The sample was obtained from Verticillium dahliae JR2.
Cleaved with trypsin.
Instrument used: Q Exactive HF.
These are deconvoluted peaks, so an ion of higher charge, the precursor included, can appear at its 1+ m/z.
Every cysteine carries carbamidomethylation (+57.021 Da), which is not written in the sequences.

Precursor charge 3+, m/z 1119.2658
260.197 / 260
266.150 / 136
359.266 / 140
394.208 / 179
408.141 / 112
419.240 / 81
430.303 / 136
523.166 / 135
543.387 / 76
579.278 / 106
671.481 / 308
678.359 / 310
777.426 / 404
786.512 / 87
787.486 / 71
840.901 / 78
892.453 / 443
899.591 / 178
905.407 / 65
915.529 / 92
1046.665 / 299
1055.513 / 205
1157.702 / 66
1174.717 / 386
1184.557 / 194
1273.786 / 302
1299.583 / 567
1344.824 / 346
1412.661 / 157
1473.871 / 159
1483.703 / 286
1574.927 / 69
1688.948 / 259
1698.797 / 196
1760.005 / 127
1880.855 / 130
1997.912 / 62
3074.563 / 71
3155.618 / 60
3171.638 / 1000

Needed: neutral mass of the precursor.
(m/z − 1.00728) × 3 = 3354.776 Da.

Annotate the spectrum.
[(260.197, "y2 +LK"), (359.266, "y3 +V"), (430.303, "y4 +A"), (543.387, "y5 +L"), (671.481, "y6 +K"), (786.512, "y7 +D"), (899.591, "y8 +L"), (1046.665, "y9 +F"), (1174.717, "y10 +Q"), (1273.786, "y11 +V"), (1344.824, "y12 +A"), (1473.871, "y13 +E"), (1574.927, "y14 +T"), (1688.948, "y15 +N"), (1760.005, "y16 +A"), (3171.638, "y29"), (1483.703, "b14"), (1157.702, "y10-NH3"), (266.150, "internal APP"), (394.208, "internal PPAQ"), (408.141, "internal DYE"), (523.166, "internal DYED")]

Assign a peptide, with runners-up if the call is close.
IAPPAQGQVVDYEDLANTEAVQFLDKLAVLK (0.99)